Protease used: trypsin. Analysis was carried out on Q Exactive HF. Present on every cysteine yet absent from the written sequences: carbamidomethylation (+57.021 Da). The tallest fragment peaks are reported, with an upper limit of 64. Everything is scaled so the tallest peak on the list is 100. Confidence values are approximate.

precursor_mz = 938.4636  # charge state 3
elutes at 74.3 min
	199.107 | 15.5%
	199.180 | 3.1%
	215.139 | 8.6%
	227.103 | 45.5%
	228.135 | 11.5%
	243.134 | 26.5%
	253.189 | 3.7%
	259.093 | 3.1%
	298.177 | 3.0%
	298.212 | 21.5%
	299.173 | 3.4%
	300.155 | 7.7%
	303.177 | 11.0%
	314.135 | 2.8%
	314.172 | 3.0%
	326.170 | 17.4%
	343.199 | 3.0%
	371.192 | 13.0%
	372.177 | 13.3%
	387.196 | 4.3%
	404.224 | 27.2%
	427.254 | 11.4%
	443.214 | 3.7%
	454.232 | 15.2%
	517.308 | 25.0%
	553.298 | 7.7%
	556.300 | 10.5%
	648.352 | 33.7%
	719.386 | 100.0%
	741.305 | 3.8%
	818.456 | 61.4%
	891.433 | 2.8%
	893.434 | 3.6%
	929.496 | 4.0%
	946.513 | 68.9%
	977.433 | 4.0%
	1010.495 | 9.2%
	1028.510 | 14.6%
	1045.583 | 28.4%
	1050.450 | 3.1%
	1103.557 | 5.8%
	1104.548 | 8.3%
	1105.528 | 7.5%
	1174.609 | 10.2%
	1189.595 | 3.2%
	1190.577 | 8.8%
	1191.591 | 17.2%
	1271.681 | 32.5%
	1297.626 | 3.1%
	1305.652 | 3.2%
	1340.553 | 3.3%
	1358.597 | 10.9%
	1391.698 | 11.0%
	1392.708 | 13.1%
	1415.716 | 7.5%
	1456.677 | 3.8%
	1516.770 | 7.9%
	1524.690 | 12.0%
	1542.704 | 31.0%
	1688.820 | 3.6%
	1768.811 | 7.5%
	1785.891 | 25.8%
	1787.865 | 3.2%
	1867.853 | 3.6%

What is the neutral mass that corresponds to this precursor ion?
That works out to 2812.369 Da: (m/z − 1.00728) × 3.

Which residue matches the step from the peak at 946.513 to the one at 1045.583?
Taking the difference yields 99.070, in agreement with valine (V), residue mass 99.068.

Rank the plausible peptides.
1. AIIEEYATHPGDTGSPEVQVAMLTQR 99%

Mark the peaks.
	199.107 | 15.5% int(PE-CO)
	199.180 | 3.1% unknown
	215.139 | 8.6% int(LT)
	227.103 | 45.5% int(PE)
	228.135 | 11.5% int(VQ)
	243.134 | 26.5% int(IE)
	253.189 | 3.7% unknown
	259.093 | 3.1% int(EE)
	298.177 | 3.0% unknown
	298.212 | 21.5% b3+
	299.173 | 3.4% int(QVA)
	300.155 | 7.7% unknown
	303.177 | 11.0% y2+
	314.135 | 2.8% int(SPE)
	314.172 | 3.0% unknown
	326.170 | 17.4% int(PEV)
	343.199 | 3.0% int(LTQ)
	371.192 | 13.0% unknown
	372.177 | 13.3% int(IEE)
	387.196 | 4.3% y3-NH3+
	404.224 | 27.2% y3+
	427.254 | 11.4% b4+
	443.214 | 3.7% unknown
	454.232 | 15.2% int(PEVQ)
	517.308 | 25.0% y4+
	553.298 | 7.7% int(PEVQV)
	556.300 | 10.5% b5+
	648.352 | 33.7% y5+
	719.386 | 100.0% y6+
	741.305 | 3.8% unknown
	818.456 | 61.4% y7+
	891.433 | 2.8% b8+
	893.434 | 3.6% y17++
	929.496 | 4.0% y8-NH3+
	946.513 | 68.9% y8+
	977.433 | 4.0% unknown
	1010.495 | 9.2% b9-H2O+
	1028.510 | 14.6% b9+
	1045.583 | 28.4% y9+
	1050.450 | 3.1% unknown
	1103.557 | 5.8% unknown
	1104.548 | 8.3% unknown
	1105.528 | 7.5% unknown
	1174.609 | 10.2% y10+
	1189.595 | 3.2% unknown
	1190.577 | 8.8% unknown
	1191.591 | 17.2% unknown
	1271.681 | 32.5% y11+
	1297.626 | 3.1% b12+
	1305.652 | 3.2% unknown
	1340.553 | 3.3% unknown
	1358.597 | 10.9% unknown
	1391.698 | 11.0% unknown
	1392.708 | 13.1% unknown
	1415.716 | 7.5% y13+
	1456.677 | 3.8% unknown
	1516.770 | 7.9% y14+
	1524.690 | 12.0% b15-H2O+
	1542.704 | 31.0% b15+
	1688.820 | 3.6% y16+
	1768.811 | 7.5% b17+
	1785.891 | 25.8% y17+
	1787.865 | 3.2% unknown
	1867.853 | 3.6% b18+

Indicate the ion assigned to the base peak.
The m/z 719.386 peak is y6+, meaning the last 6 residues (AMLTQR), charge 1+.

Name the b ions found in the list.
b3, b4, b5, b8, b9, b12, b15, b17 and b18.

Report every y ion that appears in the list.
y2, y3, y4, y5, y6, y7, y8, y9, y10, y11, y13, y14, y16 and y17.

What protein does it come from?
30S ribosomal protein S15 (rpsO, A0ACD4B244, Microbacterium maritypicum), residues 10 to 35; the same sequence is also encoded elsewhere (other genes: 1).